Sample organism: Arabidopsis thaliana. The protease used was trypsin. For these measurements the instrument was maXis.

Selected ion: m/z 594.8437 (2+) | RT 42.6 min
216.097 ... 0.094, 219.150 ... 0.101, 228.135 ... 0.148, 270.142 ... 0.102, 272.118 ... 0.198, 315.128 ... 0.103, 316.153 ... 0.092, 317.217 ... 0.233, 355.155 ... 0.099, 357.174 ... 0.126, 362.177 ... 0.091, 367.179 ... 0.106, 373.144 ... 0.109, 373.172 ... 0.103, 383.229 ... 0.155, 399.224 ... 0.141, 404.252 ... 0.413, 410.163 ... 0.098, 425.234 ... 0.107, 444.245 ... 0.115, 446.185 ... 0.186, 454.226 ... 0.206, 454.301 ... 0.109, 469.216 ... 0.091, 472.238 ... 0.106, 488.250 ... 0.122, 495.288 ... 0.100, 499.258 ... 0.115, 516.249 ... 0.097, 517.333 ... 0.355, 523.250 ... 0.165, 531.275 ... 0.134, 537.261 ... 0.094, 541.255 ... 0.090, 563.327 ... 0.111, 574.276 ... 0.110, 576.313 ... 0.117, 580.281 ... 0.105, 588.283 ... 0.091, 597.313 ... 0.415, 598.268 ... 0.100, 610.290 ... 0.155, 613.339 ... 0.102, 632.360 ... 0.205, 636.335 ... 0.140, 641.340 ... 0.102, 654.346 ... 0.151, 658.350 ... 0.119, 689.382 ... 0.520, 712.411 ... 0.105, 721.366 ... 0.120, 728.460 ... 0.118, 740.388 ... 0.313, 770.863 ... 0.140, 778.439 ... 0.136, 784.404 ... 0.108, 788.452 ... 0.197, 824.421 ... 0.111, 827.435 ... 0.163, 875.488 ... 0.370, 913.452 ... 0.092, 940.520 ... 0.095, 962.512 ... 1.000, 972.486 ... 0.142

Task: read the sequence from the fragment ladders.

Precursor m/z 594.8437 at 2+ works out to 1187.673 Da neutral mass.

Stepping through the y ions from the C-terminus, beginning from water plus a proton (19.018):
y ion 317.217: +298.199 = an open gap
y ion 404.252: +87.035 = S
y ion 517.333: +113.081 = L/I
y ion 632.360: +115.027 = D
y ion 689.382: +57.022 = G
y ion 788.452: +99.070 = V
y ion 875.488: +87.036 = S
y ion 962.512: +87.024 = S
Last y ion to MH+: 226.17 = perhaps L/I + L/I

Putting the steps together: [226.17]SSVGDLS[298.199]. This is not a full sequence. Mass does not tell L from I, so L stands for either.

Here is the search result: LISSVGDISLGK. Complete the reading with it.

226.17: LI, 226.168 by calculation
298.199: LGK, 298.200 by calculation
The whole peptide comes to 1187.676 Da, against 1187.673 measured.

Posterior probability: 0.99
Peak labels: 962.512 [y10]; 689.382 [y7]; 404.252 [y4]; 875.488 [y9]; 517.333 [y5]; 317.217 [y3]; 632.360 [y6]; 788.452 [y8]; 383.229 [b4-18]; 654.346 [b7-18]; 373.172 [int. GDIS]; 316.153 [int. DIS]